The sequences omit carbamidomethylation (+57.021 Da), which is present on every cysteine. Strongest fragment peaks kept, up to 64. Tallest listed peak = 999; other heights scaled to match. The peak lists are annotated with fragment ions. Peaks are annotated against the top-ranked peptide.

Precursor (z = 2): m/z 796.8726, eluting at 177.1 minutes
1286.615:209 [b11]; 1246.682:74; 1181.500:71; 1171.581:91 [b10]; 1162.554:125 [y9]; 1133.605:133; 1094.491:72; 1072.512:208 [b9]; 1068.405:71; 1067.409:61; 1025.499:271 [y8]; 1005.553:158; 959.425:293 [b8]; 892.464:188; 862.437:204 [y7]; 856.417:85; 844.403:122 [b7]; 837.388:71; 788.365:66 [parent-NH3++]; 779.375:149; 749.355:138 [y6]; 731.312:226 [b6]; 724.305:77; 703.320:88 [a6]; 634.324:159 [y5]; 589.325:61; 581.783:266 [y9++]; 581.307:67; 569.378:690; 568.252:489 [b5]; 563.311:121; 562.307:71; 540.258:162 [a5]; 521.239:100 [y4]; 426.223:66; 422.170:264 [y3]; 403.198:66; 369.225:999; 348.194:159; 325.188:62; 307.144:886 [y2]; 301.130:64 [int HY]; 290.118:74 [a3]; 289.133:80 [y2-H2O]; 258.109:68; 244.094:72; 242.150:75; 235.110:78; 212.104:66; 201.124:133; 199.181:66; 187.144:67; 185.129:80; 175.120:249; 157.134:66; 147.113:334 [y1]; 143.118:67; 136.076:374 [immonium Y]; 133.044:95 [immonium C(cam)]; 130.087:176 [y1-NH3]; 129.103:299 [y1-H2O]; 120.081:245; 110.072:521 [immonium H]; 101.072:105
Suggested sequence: YD(-h2o)GIHYLDIVDCK [0.85]
Chemical formula: C72H105N17O22S
Precursor mass error: -2.2 ppm
Backbone bonds with an ion: 9 of 12
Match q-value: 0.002
Protein match: Titin (TTN, Q8WZ42)
Location: 1891-1903
Observed mass: 1591.731 Da
Stretches of unproven order: Y1-I4

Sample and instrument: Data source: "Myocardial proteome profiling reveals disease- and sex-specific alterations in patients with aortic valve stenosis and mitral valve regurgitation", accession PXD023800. The sample under study is from Homo sapiens. Left ventricular myocardial biopsies from patients with aortic valve stenosis, mitral valve regurgitation and healthy donor hearts were profiled by label-free proteomics to find disease- and sex-specific protein changes. Individual samples were measured on an Orbitrap Fusion, and a pooled reference peptide mix from all groups was measured on a Q Exactive HF-X. Recorded for this sample: run type: pooled QC; method: Q Exactive HF-X, label-free data-dependent acquisition, unfractionated. The proteins underwent trypsin digestion. Precursor fragmentation: HCD.